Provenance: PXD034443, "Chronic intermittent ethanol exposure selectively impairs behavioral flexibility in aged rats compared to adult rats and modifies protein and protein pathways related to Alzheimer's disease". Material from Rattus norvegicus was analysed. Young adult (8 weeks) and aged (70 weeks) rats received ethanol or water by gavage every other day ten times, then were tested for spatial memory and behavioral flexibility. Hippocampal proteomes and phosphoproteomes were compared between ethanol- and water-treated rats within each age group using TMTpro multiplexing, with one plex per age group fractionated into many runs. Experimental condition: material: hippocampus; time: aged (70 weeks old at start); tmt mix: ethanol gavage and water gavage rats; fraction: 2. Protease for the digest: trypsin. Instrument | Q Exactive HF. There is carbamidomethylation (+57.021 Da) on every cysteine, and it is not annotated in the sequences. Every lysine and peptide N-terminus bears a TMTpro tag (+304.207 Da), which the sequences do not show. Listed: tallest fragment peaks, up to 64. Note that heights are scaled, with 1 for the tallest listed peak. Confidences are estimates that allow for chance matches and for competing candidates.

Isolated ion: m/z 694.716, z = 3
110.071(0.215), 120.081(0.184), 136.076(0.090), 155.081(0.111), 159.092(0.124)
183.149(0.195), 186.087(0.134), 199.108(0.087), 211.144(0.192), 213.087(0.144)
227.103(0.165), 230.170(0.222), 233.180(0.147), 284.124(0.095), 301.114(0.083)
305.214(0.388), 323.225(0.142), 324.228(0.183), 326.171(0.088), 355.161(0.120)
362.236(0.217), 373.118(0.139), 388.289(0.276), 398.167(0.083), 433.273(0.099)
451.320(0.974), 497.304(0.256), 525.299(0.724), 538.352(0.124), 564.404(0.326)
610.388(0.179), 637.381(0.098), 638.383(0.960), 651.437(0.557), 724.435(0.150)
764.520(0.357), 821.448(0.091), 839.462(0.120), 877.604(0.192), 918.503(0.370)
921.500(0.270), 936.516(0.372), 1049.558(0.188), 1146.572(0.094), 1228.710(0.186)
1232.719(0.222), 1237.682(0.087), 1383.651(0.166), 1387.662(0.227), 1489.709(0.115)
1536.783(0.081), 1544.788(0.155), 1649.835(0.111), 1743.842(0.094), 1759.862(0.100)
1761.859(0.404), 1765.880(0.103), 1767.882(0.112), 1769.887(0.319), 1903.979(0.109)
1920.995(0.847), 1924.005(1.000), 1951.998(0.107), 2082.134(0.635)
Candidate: unassigned
Neutral mass: 2081.126 Da